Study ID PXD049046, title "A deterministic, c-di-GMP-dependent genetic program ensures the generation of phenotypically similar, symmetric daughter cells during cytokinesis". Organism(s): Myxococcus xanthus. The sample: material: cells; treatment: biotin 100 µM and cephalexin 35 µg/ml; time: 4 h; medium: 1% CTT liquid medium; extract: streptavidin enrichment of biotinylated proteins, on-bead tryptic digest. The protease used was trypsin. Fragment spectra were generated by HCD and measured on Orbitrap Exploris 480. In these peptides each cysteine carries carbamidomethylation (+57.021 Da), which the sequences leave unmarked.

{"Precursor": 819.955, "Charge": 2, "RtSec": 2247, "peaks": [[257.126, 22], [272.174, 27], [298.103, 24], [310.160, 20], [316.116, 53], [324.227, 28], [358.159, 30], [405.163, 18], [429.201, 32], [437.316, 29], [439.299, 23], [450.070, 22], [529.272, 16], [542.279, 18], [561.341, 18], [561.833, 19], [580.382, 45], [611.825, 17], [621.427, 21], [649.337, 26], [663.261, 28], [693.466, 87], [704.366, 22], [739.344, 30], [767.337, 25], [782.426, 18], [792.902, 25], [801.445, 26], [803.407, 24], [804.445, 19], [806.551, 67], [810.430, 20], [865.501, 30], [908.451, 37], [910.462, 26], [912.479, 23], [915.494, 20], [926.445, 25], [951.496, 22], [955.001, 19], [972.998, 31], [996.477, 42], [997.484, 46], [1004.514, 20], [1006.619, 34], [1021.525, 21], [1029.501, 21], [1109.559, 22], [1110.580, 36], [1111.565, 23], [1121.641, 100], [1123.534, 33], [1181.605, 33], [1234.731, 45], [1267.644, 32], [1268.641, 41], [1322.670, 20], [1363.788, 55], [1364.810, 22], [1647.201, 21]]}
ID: AGKPLLIIAEDIEGEA - high
PTMs: none
Elemental formula: C73H123N17O25
Theoretical neutral mass: 1637.8876 Da
Bond coverage: 8 of 15
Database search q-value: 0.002
Precursor neutral mass: 1637.895 Da
Peak labels:
| m/z | ion |
|---|---|
| 1121.641 | b(11)+ |
| 693.466 | b(7)+ |
| 806.551 | b(8)+ |
| 1363.788 | b(13)+ |
| 316.116 | internal AED |
| 1234.731 | b(12)+ |
| 580.382 | b(6)+ |
| 1006.619 | b(10)+ |
| 429.201 | internal IAED |
| 358.159 | internal EDI |
| 437.316 | internal PLLI |
| 324.227 | internal PLL |
| 298.103 | internal AED-H2O |
| 439.299 | b(9)++ |
| 561.341 | b(11)++ |
| 405.163 | y(4)+ |